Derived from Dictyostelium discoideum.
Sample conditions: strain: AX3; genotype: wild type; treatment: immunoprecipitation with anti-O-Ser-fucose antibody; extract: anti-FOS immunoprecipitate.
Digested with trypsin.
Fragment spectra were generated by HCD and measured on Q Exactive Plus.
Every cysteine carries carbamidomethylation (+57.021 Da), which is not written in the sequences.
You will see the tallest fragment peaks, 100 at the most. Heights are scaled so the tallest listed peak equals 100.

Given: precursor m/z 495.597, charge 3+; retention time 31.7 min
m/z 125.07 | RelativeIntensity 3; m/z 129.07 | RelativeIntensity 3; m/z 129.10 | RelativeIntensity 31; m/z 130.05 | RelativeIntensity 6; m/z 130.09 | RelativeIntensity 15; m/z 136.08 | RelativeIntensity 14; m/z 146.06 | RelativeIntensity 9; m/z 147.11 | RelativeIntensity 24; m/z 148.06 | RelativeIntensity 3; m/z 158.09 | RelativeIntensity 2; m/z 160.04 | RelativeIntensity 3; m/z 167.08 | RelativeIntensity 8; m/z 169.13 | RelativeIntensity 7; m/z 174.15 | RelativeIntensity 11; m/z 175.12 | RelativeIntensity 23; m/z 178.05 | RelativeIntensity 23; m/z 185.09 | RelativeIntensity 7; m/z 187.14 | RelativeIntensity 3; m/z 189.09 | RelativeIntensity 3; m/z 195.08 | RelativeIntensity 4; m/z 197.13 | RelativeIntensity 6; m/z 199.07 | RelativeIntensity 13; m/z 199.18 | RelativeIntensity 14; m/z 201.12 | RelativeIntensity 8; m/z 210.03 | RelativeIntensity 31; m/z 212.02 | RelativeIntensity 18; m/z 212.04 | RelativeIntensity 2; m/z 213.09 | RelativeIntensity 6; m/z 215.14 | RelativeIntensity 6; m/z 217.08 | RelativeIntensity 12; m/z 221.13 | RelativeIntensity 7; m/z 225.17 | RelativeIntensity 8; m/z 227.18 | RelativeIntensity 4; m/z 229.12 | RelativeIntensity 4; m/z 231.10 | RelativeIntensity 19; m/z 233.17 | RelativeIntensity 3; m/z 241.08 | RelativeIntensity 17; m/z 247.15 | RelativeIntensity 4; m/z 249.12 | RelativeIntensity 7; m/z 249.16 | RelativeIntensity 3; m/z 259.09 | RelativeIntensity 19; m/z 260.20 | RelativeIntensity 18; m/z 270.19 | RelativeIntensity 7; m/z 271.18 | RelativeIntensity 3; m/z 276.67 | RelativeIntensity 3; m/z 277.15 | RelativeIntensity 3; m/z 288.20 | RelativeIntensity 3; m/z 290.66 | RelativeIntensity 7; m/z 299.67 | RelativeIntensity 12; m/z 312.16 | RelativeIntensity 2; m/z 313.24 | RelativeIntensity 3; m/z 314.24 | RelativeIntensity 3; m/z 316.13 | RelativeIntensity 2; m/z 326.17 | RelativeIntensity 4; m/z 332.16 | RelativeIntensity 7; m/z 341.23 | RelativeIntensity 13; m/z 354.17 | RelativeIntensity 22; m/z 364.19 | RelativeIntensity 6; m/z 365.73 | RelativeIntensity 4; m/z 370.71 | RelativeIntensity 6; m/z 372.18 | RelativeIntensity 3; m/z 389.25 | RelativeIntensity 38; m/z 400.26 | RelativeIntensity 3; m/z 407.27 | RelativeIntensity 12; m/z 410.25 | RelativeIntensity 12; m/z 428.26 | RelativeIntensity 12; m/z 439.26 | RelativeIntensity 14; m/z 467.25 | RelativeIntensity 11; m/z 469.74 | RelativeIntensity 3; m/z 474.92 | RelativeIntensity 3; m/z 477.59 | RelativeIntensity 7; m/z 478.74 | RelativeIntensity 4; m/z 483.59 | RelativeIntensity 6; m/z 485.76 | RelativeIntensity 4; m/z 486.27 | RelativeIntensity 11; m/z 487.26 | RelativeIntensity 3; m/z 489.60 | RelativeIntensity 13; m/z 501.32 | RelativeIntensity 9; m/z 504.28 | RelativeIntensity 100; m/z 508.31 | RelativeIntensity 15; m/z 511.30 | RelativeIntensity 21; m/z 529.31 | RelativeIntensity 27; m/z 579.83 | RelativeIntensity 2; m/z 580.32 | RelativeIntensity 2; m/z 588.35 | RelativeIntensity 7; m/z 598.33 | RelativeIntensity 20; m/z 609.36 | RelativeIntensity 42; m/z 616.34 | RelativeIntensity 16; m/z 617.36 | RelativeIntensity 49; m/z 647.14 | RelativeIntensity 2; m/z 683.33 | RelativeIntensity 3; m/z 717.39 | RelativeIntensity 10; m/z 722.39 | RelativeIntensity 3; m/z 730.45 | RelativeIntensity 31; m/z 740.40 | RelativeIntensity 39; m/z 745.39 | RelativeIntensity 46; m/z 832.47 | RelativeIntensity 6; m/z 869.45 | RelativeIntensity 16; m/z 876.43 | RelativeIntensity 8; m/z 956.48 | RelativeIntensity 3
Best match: RIASTSEMTTFLK (prob. 99%)
Modifications: none; Formula: C64H109N17O21S; Calculated monoisotopic mass: 1483.7705 Da; Explained intensity: 40%; Bond coverage: 11 of 12; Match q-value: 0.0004; Protein: RCR-type E3 ubiquitin transferase (DDB_G0284853, Q54P29); Residues: 1065-1077; Taxon: Dictyostelium discoideum; Order not shown by the fragments: R1-I2
Fragment annotation:
- y1+, 147.11
- y2+, 260.20
- y3+, 407.27
- y4+, 508.31
- y5+, 609.36
- y6+, 740.40
- y6++, 370.71
- y7+, 869.45
- y8+, 956.48
- y8++, 478.74
- b2+, 270.19
- b3+, 341.23
- b4+, 428.26
- b5+, 529.31
- b6+, 616.34
- b7+, 745.39
- y1-H2O+, 129.10
- y1-NH3+, 130.09
- y6-H2O+, 722.39
- y8-H2O++, 469.74
- b4-H2O+, 410.25
- b5-H2O+, 511.30
- b6-H2O+, 598.33
- b6-H2O++, 299.67
- b7-H2O++, 364.19
- a3+, 313.24
- a4+, 400.26
- a5+, 501.32
- a6+, 588.35
- a7+, 717.39
- prec-H2O+++, 489.60